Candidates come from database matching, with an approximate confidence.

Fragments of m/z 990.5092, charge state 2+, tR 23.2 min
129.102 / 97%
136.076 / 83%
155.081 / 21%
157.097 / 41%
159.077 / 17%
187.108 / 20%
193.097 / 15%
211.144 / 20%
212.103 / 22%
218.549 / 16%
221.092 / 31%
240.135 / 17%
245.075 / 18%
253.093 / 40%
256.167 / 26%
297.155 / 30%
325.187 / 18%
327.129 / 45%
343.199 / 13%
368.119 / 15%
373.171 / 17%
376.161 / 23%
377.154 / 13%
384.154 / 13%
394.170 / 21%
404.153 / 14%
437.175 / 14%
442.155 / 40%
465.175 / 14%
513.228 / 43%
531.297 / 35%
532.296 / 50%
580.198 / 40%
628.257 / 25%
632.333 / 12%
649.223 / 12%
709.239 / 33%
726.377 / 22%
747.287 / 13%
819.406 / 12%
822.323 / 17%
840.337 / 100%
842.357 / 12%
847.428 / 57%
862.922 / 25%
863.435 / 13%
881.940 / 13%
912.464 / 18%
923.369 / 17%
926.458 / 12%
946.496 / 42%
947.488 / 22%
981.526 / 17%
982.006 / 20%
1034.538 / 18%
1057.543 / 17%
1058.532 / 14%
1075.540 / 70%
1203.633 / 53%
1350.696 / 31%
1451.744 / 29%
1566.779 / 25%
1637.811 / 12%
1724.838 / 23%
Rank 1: GVVSADTFKEVSQREEAK (confidence 99%)
Mods: none
Theoretical neutral mass: 1978.9960 Da
Explained intensity: 41%
Cleavages seen: 12 of 17
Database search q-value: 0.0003
Peak identities:
| m/z | ion |
|---|---|
| 129.102 | a2 |
| 1075.540 | y9 |
| 847.428 | y7 |
| 1203.633 | y10 |
| 946.496 | y8 |
| 157.097 | b2 |
| 1350.696 | y11 |
| 1451.744 | y12 |
| 256.167 | b3 |
| 1566.779 | y13 |
| 862.922 | y15++ |
| 1724.838 | y15 |
| 726.377 | y12++ |
| 982.006 | parent-NH3++ |
| 325.187 | b4-H2O |
| 912.464 | y16++ |
| 1057.543 | y9-H2O |
| 373.171 | internal VSAD |
| 1058.532 | y9-NH3 |
| 881.940 | b16++ |
| 343.199 | b4 |
| 1637.811 | y14 |
| 632.333 | y5 |
| 819.406 | y14++ |

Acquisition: The study profiles surface-exposed and secreted proteins of allergenic fungal conidia by trypsin shaving, comparing the Aspergillus fumigatus surface proteome across growth temperatures and germination stages, and extends the comparison to Alternaria alternata, Penicillium rubens and Cladosporium herbarum. The proteins were cleaved with trypsin. Acquired on Q Exactive.